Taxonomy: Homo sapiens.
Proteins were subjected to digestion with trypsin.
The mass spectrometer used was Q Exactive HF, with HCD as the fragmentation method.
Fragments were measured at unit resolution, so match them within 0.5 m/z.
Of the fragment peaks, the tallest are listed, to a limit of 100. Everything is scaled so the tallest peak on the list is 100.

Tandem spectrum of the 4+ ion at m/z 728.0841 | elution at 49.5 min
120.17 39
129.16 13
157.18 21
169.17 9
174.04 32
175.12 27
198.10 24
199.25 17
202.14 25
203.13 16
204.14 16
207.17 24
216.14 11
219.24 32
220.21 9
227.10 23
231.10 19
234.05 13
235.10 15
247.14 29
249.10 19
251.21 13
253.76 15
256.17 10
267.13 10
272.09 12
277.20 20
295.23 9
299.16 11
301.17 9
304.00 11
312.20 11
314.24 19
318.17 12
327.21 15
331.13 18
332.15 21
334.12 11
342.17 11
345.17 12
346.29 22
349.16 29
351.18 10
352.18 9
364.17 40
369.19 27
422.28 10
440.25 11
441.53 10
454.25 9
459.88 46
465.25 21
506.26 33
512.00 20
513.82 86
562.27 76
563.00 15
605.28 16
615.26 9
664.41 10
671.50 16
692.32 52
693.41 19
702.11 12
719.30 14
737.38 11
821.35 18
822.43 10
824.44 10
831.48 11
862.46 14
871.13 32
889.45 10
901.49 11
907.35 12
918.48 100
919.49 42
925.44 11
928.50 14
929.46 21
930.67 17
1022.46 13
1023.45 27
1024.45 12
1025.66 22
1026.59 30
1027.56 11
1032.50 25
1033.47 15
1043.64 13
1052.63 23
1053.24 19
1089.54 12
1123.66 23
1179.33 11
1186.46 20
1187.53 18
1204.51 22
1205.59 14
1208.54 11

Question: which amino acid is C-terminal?
R (arginine).

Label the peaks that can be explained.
[(175.12, "y1"), (312.20, "y2"), (369.19, "y3"), (506.26, "y4"), (253.76, "y4(2+)"), (605.28, "y5"), (692.32, "y6"), (821.35, "y7"), (918.48, "y8"), (459.88, "y8(2+)"), (871.13, "y15(2+)"), (1052.63, "y18(2+)"), (202.14, "b2"), (349.16, "b3"), (351.18, "y3-H2O"), (331.13, "b3-H2O"), (332.15, "b3-NH3"), (174.04, "a2"), (1032.50, "y9 or b10"), (120.17, "immonium F"), (693.41, "y6+i"), (919.49, "y8+i")]

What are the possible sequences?
NSFEGSAIPEHPEFSTFNPESVHGHR
Est. probability: 0.99

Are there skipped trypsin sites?
No, none.

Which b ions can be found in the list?
b2 and b3.

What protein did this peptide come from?
Protocadherin Fat 1 (FAT1, Q14517), residues 4271 to 4296.

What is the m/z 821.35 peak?
The peak at m/z 821.35 comes from y7, that is, the last 7 residues (ESVHGHR), charge 1+.